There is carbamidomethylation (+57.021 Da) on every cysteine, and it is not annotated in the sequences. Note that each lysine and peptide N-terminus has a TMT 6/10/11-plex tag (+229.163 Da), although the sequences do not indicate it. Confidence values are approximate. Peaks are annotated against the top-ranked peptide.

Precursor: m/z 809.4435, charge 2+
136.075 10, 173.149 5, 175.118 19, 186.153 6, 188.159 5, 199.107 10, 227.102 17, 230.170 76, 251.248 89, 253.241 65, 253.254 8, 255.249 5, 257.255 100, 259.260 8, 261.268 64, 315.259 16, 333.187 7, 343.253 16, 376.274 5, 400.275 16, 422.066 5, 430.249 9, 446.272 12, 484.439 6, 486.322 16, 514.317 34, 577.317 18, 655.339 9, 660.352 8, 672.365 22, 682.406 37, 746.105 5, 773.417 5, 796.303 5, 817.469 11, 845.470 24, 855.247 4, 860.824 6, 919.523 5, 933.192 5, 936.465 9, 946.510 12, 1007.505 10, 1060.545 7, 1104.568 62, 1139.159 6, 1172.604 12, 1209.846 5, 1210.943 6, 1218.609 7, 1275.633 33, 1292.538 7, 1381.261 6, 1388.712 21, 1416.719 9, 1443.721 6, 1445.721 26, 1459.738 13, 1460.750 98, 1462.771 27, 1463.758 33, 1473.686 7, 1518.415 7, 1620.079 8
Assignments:
ion	m/z
y1	175.118
y3	333.187
y4	446.272
y6	672.365
y7	773.417
y9	1007.505
y10	1104.568
y11	1218.609
y12	1275.633
b1	343.253
b2	400.275
b3	514.317
b5	682.406
b6	845.470
b7	946.510
b9	1172.604
y6-17	655.339
a1	315.259
a3	486.322
a6	817.469
imm(Y)	136.075
whole tag	230.170
Proposed sequence: LGNPAYTPEISAR (0.99)
PTMs: only the fixed ones | Formula: C69[13C]4H117N18[15N]O22 | Calculated mass: 1616.8725 Da | Precursor error: -0.0 ppm | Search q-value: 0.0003 | Taxon: Mytilus galloprovincialis | Residues whose order the peaks leave open: P8-E9, S11-A12

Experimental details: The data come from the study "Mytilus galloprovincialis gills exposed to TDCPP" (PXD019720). Organism(s): Mytilus galloprovincialis. The sample: run type: fraction series; material: gills; mixed conditions: control, solvent control (acetone) and TDCPP 10 µg/L at 7 and 28 days; extract: high pH reversed-phase peptide fraction; fraction: fraction 4. The peptides come from proteins digested with trypsin. Instrument: LTQ Orbitrap Elite.